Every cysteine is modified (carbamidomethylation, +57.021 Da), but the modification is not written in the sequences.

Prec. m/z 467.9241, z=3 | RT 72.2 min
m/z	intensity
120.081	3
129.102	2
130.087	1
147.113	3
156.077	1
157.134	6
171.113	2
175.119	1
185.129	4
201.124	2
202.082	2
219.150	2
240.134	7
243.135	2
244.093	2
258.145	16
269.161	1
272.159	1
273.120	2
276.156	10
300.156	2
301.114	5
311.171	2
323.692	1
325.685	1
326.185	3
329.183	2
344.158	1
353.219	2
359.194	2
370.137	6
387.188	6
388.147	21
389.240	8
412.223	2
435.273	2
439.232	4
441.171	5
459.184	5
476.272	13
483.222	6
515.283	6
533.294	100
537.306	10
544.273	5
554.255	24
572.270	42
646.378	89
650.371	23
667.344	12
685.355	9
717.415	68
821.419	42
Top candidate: LASGGADLALGSIEK [99%]
Modified residues: none; Formula: C60H104N16O22; Matched intensity: 75%; Bond coverage: 11 of 14; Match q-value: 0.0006; Protein: Perilipin-1 (PLIN1, O60240); Position in protein: 172-186; Taxon: Homo sapiens
Identified fragments: y1-H2O 129.10, y1-NH3 130.09, y1 147.11, a2 157.13, int(LG) 171.11, b2 185.13, int(SI) 201.12, int(SGG) 202.08, int(IE) 243.14, int(GAD) 244.09, y2-H2O 258.15, b3 272.16, int(ASGG) 273.12, y2 276.16, int(ADL) 300.16, int(GGAD) 301.11, b4-H2O 311.17, y6(2+) 323.69, b4 329.18, int(GSIE) 387.19, y3 389.24, b6-H2O 439.23, y4 476.27, y5-H2O 515.28, y5 533.29, a7 544.27, b7-H2O 554.26, b7 572.27, y6 646.38, b8-H2O 667.34, b8 685.36, y7 717.42

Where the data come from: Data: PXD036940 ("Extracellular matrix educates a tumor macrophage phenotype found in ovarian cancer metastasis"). Organism of origin: Homo sapiens. Recorded for this sample: clinical group: ovarian cancer metastasis; extract: ECM enrichment, urea solubilization, trypsin digest. The protease used was trypsin. Analysis was carried out on Q Exactive.